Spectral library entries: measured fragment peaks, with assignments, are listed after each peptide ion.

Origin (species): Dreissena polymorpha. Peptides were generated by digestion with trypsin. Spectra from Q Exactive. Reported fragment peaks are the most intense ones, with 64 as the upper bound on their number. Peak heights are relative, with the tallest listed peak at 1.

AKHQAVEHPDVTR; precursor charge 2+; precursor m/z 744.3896
	110.0715, 0.394 imm. H
	214.1480, 0.589
	231.1238, 0.413
	247.5152, 0.252
	266.1242, 0.288 HQ internal
	375.2327, 0.244 y3
	587.3142, 0.314 y5
	644.8212, 0.405 y11^2+
	724.3671, 0.399 y6
	853.4197, 0.435 y7
	1023.5198, 1.000 y9
	1024.5099, 0.449
	1151.5841, 0.497 y10
	1173.0355, 0.295
Match confidence: 99%

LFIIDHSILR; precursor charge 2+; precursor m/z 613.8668
	86.0970, 0.836 imm. L/I
	102.0554, 0.023
	104.0534, 0.032
	110.0714, 0.128 imm. H
	120.0810, 0.568 imm. F
	129.1024, 0.472
	130.0863, 0.031
	133.0433, 0.106
	133.0608, 0.026
	136.0759, 0.101
	147.1128, 0.065
	158.0932, 0.048 y1-NH3
	175.1191, 0.282 y1
	183.1492, 0.055
	199.1810, 0.153 II-CO internal
	201.1235, 0.030 SI internal
	211.1438, 0.026
	225.0987, 0.029 HS internal
	227.1744, 0.029 II internal
	229.1183, 0.022 ID internal
	233.1649, 0.917 a2
	242.1862, 0.025
	253.0934, 0.052 DH internal
	260.1064, 0.026
	261.1597, 1.000 b2
	274.1871, 0.059
	275.2080, 0.024
	288.2050, 0.045 y2
	304.1888, 0.029 y5-H2O^2+
	313.1916, 0.146 y5^2+
	329.2235, 0.021
	342.2035, 0.027 IID internal
	358.1595, 0.031
	361.6999, 0.026 y6-H2O^2+
	370.7059, 0.076 y6^2+
	374.2458, 0.131 b3
	388.2007, 0.021
	407.2420, 0.025
	418.2449, 0.061 y7-H2O^2+
	427.2512, 0.170 y7^2+
	453.2096, 0.030 IDHS internal
	477.2493, 0.027
	483.7903, 0.185 y8^2+
	488.3193, 0.218 y4
	517.3430, 0.020
	557.3248, 0.139 y9^2+
	563.2597, 0.094
	566.2950, 0.062
	618.3101, 0.030
	620.3154, 0.021
	625.3784, 0.705 y5
	662.3309, 0.138
	679.3770, 0.023
	723.3786, 0.024 y6-NH3
	733.3540, 0.032
	740.4059, 0.602 y6
	746.4489, 0.022
	775.4167, 0.056
	832.4125, 0.026
	853.4910, 0.663 y7
	872.4658, 0.060
	949.5469, 0.023 y8-NH3
	966.5787, 0.512 y8
	1113.6304, 0.072
Match confidence: 99%

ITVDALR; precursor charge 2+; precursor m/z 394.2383
	56.0502, 0.015
	69.0707, 0.043
	70.0658, 0.067
	72.0813, 0.108 imm. V
	74.0607, 0.019 imm. T
	84.0451, 0.054
	84.0813, 0.142
	86.0969, 1.000 imm. L/I
	101.0712, 0.020
	102.9909, 0.011
	104.0535, 0.038
	110.0718, 0.016
	112.1124, 0.016
	116.0703, 0.011
	120.0809, 0.112
	127.0868, 0.011
	129.0666, 0.012
	129.1022, 0.124
	130.0655, 0.012
	130.0864, 0.068
	136.0760, 0.039
	142.1224, 0.089
	147.1123, 0.118
	152.1073, 0.013
	157.1336, 0.018
	158.0926, 0.036 y1-NH3
	166.0861, 0.042
	169.1326, 0.014
	172.0715, 0.017
	173.1286, 0.054 TV-CO internal
	175.1189, 0.224 y1
	177.1029, 0.011
	183.1125, 0.016 TV-H2O internal
	185.1648, 0.017
	187.1440, 0.140 a2
	197.1285, 0.154 b2-H2O
	197.1467, 0.015
	201.1227, 0.061 TV internal
	215.1392, 0.055 b2
	225.1229, 0.019
	240.1342, 0.012
	260.1963, 0.053
	276.1655, 0.020
	285.1557, 0.052
	288.2023, 0.013 y2
	359.2397, 0.149 y3
	384.7433, 0.048
	389.2511, 0.041
	396.2061, 0.041
	474.2661, 0.104 y4
	480.2924, 0.012
	481.2935, 0.017
	508.2926, 0.017
	509.2903, 0.058
	510.2830, 0.012
	544.3501, 0.015
	545.3462, 0.041
	557.2901, 0.012
	573.3342, 0.189 y5
	576.2875, 0.015
	603.4658, 0.013
	674.3824, 0.100 y6
	684.3656, 0.014
Match confidence: 99%

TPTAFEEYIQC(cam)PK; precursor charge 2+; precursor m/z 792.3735
	110.0717, 0.369
	120.0810, 0.940 imm. F
	127.0866, 0.290
	129.1024, 1.000 y1-H2O
	130.0866, 0.174 y1-NH3
	136.0757, 0.380 imm. Y
	147.1129, 0.320 y1
	155.0814, 0.150 TA-H2O internal
	159.0921, 0.137
	169.1340, 0.213
	171.1131, 0.569 a2
	173.0922, 0.132 TA internal
	175.1191, 0.715
	177.1024, 0.183
	181.0975, 0.192 b2-H2O
	183.1500, 0.148
	187.1443, 0.314
	197.1291, 0.157
	199.1079, 0.500 b2
	201.1233, 0.166
	205.0978, 0.202
	211.1446, 0.137
	221.1288, 0.136
	226.1556, 0.142 y2-H2O
	240.1347, 0.211
	240.1706, 0.159
	242.1495, 0.140 IQ internal
	244.1661, 0.330 y2
	249.1210, 0.107
	268.1647, 0.145
	270.1455, 0.137 PTA internal
	277.1179, 0.171 FE internal
	282.1454, 0.245 b3-H2O
	300.1580, 0.178 b3
	353.1818, 0.233 b4-H2O
	371.1930, 0.154 b4
	404.1953, 0.416 y3
	413.7383, 0.165
	515.2321, 0.153 y4-NH3
	532.2545, 0.288 y4
	564.2201, 0.218
	614.8234, 0.169
	616.3399, 0.155
	645.3381, 0.215 y5
	677.3827, 0.143
	763.4081, 0.269
	770.9245, 0.239
	800.9278, 0.129
	808.4041, 0.393 y6
	809.4177, 0.133
	867.4223, 0.162
	900.4680, 0.253
	915.9841, 0.087
	937.4460, 0.440 y7
	980.5084, 0.088
	1014.5121, 0.229
	1066.4880, 0.484 y8
	1087.4768, 0.232
	1200.5907, 0.323
	1213.5585, 0.532 y9
	1284.5847, 0.287 y10
	1285.6099, 0.177
	1299.6526, 0.148
	1385.6326, 0.278 y11
Match confidence: 99%

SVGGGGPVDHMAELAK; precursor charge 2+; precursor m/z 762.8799
	110.0715, 0.136 imm. H
	127.0865, 0.081
	129.1024, 0.342 y1-H2O
	130.0869, 0.173 y1-NH3
	133.0430, 0.078
	136.0757, 0.066
	147.1128, 0.294 y1
	159.1129, 0.886 a2
	171.1127, 0.097
	175.1190, 0.307
	187.1077, 0.200 b2
	218.1498, 0.232 y2
	230.0774, 0.251
	294.1488, 0.098
	319.1055, 0.066
	331.2343, 0.133 y3
	343.1608, 0.079
	404.1968, 0.089
	405.1831, 0.069
	418.1743, 0.083
	471.2927, 0.061
	528.2377, 0.054
	531.3154, 0.069 y5
	535.2911, 0.116
	555.7856, 0.135 y10^2+
	584.2933, 0.087 y11^2+
	595.3647, 0.109
	598.2988, 0.138
	612.3978, 0.054
	612.8048, 0.077 y12^2+
	641.3160, 0.097 y13^2+
	662.3509, 0.129 y6
	669.8263, 0.349 y14^2+
	681.4314, 0.142
	683.9135, 0.196
	696.9160, 0.114
	705.4240, 0.174
	732.9201, 0.105
	741.4319, 1.000
	745.4319, 0.165
	746.0646, 0.054
	746.4136, 0.102
	753.8788, 0.057 prec-H2O^2+
	754.4222, 0.326
	792.3668, 0.112
	799.4152, 0.215 y7
	808.3445, 0.054
	879.3859, 0.071
	895.4160, 0.061
	905.4380, 0.104
	914.4370, 0.210 y8
	928.4951, 0.069
	1008.4163, 0.157
	1013.4988, 0.072 y9
	1037.6245, 0.059
	1110.5634, 0.136 y10
	1121.4908, 0.118
	1167.5730, 0.077 y11
	1192.5262, 0.117
	1193.5488, 0.055
	1194.5176, 0.110 b13
	1195.5458, 0.055
	1224.6051, 0.072 y12
	1338.6453, 0.256 y14
Match confidence: 99%